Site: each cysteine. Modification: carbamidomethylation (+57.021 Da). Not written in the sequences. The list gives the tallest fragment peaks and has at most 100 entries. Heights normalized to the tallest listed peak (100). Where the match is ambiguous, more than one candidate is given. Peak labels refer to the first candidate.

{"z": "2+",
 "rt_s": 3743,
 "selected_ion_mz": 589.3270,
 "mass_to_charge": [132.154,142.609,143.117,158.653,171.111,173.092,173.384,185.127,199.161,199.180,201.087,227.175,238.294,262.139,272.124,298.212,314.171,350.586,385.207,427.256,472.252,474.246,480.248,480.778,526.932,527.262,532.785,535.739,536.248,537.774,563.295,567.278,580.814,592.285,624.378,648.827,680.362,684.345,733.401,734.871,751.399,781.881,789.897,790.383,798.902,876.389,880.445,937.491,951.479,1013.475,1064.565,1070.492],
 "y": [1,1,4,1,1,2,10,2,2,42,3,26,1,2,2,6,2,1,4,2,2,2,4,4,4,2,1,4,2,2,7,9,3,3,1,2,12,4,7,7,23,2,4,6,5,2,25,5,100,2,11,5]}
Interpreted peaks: 173.092 internal AE-CO, 185.127 internal LA, 199.180 a2, 201.087 internal AE, 227.175 b2, 262.139 y2, 272.124 internal AEA, 298.212 b3, 314.171 internal LAE, 385.207 internal LAEA, 427.256 b4, 480.248 y4, 532.785 y10^2+, 567.278 y5, 580.814 parent-NH3^2+, 680.362 y6, 751.399 y7, 880.445 y8, 951.479 y9, 1064.565 y10
Candidate: LLAEALSFADK (confident)
Formula: C54H88N12O17 | Monoisotopic mass: 1176.6390 Da | Intensity explained: 73% | Backbone bonds with an ion: 8 of 10 | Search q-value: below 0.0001 | From protein: Carnitinyl-CoA dehydratase (caiD, A0A0D8FTJ5) | Protein positions: 187-197 | Species: Ferrimicrobium acidiphilum | Neutral mass: 1176.639 Da | Order not shown by the fragments: F8-A9, D10-K11

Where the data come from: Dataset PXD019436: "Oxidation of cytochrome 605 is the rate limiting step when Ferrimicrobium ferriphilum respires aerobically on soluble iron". The sample derives from Ferrimicrobium acidiphilum DSM 19497. The sample: strain: DSM 19497; material: cells. Digestion enzyme: trypsin. Spectra were recorded on Orbitrap Fusion using HCD fragmentation.